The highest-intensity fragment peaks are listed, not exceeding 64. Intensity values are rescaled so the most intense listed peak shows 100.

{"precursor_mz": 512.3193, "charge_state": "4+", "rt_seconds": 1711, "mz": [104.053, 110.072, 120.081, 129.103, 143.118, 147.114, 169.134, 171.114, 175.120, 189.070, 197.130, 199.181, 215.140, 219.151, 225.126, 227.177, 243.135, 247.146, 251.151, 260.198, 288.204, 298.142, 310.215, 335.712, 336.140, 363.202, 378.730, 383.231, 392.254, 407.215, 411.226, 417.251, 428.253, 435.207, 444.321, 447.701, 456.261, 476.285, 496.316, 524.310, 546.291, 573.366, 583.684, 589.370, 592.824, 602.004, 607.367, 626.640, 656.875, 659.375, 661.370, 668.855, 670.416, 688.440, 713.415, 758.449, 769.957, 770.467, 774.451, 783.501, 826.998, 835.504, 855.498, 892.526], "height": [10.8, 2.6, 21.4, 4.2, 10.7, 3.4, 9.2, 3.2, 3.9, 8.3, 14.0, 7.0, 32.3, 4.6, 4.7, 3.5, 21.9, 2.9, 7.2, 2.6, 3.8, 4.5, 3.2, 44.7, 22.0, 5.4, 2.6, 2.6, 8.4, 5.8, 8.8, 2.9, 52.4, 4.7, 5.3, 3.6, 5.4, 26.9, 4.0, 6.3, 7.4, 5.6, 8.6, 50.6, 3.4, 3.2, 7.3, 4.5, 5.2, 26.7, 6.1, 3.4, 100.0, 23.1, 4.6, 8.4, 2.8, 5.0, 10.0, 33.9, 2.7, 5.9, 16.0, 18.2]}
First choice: IIAPLLLKADLEPQTVRR
Estimated probability: 0.90
Order not fixed by the main ion series: P4-L5, A9-E12, P13-R17
Fragment assignments: {"y1": 175.12, "y6^2+": 378.73, "y10^2+": 592.82, "y11^2+": 656.88, "y12^2+": 713.42, "y13^2+": 769.96, "y15^3+": 583.68, "y16^3+": 607.37, "b2": 227.18, "a2": 199.18}
Looks chimeric with: MGFVIITSR/2 at m/z 512.29, with b2 189.07, b3 336.14, y3 363.20, b4 435.21, y4 476.29, y5 589.37, y6 688.44, y7 835.50, y8 892.53

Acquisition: This sample is of Acididesulfobacillus acetoxydans origin. Sample conditions: strain: DSM 29876; material: cells; medium: anoxic basal medium with glycerol and yeast extract; time: mid-exponential phase; treatment: nitrate as electron acceptor (20 mM nitrate). The digesting enzyme was trypsin. Measured on Orbitrap Exploris 480 (HCD).